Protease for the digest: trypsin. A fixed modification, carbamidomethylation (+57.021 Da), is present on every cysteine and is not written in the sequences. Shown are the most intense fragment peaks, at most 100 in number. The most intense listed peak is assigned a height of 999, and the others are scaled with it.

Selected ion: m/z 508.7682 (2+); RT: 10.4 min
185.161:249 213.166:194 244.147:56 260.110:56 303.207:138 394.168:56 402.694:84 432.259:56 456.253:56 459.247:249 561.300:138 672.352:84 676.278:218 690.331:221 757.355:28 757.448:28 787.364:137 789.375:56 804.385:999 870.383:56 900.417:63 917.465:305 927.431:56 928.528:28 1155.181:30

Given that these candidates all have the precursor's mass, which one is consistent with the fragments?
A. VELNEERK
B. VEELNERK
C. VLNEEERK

Option C.

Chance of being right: 99%
Ions assigned: 185.161 (a2); 213.166 (b2); 303.207 (y2); 394.168 (y6-NH3++); 402.694 (y6++); 432.259 (y3); 456.253 (b4); 459.247 (y7++); 561.300 (y4); 672.352 (y5-H2O); 690.331 (y5); 787.364 (y6-NH3); 804.385 (y6); 900.417 (y7-NH3); 917.465 (y7)